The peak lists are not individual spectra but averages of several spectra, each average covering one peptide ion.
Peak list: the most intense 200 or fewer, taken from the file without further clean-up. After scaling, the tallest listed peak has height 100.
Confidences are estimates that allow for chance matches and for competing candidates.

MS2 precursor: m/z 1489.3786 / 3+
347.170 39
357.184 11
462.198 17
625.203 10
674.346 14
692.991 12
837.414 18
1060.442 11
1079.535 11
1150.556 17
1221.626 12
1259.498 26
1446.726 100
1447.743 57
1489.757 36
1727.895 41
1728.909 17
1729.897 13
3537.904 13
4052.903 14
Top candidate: NEISADGGSYTFPGSWQLAWVNQETPALPQAALEYVIDGDR
Confidence in the match: 0.90
Modified residues: none | Molecular formula: C200H293N51O66 | Cleavages seen: 10 of 40 | From protein: Probable ATP-binding protein YheS (yheS, P63389) | Position in protein: 49-89 | Order taken from the database: N1-I3, S4-T25, P26-L28, P29-Q30, L33-E34, V36-I37, G39-R41
Peak labels:
347.170	y3
357.184	b3
462.198	y4
674.346	y6
837.414	y7
1079.535	y9
1150.556	y10
1221.626	y11
1446.726	y13
1447.743	y13 isotope
1727.895	y16
1728.909	y16 isotope
1729.897	y16 2nd isotope

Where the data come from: This one is from Escherichia coli. Ion dissociation was performed by HCD.